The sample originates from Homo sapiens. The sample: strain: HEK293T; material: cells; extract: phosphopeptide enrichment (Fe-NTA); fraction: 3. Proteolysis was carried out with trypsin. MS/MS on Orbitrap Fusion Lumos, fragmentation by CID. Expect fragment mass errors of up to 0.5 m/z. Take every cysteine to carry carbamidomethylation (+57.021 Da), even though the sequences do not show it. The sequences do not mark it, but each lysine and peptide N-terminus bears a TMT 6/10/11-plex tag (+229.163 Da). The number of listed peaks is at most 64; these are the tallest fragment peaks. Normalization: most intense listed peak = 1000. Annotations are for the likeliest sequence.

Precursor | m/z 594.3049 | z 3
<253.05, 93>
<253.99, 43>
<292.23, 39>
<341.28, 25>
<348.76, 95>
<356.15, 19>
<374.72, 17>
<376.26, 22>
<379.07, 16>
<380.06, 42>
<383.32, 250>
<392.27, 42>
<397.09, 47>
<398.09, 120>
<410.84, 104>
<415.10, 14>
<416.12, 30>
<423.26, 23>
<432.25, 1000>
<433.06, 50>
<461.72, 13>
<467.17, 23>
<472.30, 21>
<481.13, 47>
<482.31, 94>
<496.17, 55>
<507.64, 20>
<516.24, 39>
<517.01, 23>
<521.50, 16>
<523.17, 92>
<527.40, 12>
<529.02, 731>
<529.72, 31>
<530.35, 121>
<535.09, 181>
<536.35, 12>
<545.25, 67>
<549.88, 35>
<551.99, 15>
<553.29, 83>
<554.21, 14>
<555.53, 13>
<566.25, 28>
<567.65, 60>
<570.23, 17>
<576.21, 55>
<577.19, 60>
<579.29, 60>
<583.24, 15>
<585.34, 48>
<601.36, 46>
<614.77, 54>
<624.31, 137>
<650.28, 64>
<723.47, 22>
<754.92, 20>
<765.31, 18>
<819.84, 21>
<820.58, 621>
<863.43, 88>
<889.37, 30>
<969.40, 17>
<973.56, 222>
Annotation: 292.23 b3-H3PO4²⁺, 341.28 b3²⁺, 348.76 b4-H3PO4²⁺, 398.09 b4²⁺, 410.84 y8²⁺, 432.25 b5-H3PO4²⁺, 482.31 y4, 529.72 b6²⁺, 553.29 y5, 554.21 y5 isotope, 579.29 b7²⁺, 585.34 y11-H3PO4²⁺, 601.36 b9-H3PO4²⁺, 614.77 b8²⁺, 624.31 y6, 723.47 y7, 754.92 b12-H3PO4²⁺, 820.58 y8, 863.43 b5-H3PO4
Candidate: QRS[Phospho]LS[Phospho]PVAAPPLR, 0.99
Modifications: phosphorylation on S3 and phosphorylation on S5
Precursor error: -4.0 ppm
Cleavages seen: 7 of 12
Source protein: Putative RNA-binding protein 15B (RBM15B, Q8NDT2)
Precursor neutral mass: 1779.893 Da